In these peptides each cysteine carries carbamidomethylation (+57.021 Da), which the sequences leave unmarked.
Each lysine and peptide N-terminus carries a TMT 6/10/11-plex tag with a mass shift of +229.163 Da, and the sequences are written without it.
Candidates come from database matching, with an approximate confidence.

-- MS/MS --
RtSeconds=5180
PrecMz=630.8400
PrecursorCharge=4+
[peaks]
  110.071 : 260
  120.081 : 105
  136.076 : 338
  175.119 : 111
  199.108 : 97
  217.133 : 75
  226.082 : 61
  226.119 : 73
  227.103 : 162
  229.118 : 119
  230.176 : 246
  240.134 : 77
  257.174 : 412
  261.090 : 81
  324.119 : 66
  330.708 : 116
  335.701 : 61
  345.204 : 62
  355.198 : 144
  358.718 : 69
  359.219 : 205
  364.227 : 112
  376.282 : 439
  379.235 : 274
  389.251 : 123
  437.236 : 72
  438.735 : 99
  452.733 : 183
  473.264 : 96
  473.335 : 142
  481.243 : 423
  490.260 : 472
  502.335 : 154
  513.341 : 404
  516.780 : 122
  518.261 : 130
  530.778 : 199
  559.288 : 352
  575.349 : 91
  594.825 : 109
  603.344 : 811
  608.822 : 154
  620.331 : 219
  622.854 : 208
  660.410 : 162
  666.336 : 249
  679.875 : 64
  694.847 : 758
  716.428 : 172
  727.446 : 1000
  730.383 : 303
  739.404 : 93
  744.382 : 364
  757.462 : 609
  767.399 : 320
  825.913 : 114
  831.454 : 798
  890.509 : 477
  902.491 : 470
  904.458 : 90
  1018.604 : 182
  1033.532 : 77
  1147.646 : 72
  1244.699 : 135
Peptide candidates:
1) DQFFHGVGVDGVYLPFHK, very likely
Precursor error: -2.3 ppm | Bond coverage: 17 of 17 | Species: Escherichia coli | Observed mass: 2519.331 Da
Peak identities: 110.071 (imm. H) | 120.081 (imm. F) | 136.076 (imm. Y) | 257.174 (y2²⁺) | 330.708 (y3²⁺) | 345.204 (b1) | 376.282 (y1) | 379.235 (y4²⁺) | 452.733 (b5²⁺) | 473.264 (b2) | 481.243 (b6²⁺) | 513.341 (y2) | 530.778 (b7²⁺) | 559.288 (b8²⁺) | 608.822 (b9²⁺) | 620.331 (b3) | 660.410 (y3) | 666.336 (b10²⁺) | 694.847 (b11²⁺) | 739.404 (a4) | 744.382 (b12²⁺) | 757.462 (y4) | 767.399 (b4) | 825.913 (b13²⁺) | 904.458 (b5)

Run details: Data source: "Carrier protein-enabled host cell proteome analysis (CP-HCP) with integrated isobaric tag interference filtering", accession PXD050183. Source organism: Escherichia coli. Conditions of this sample: strain: DH5-alpha; material: cell lysate digest; medium: LB broth. The protein sample was treated with trypsin for digestion. Spectra from Orbitrap Fusion, fragmentation method HCD.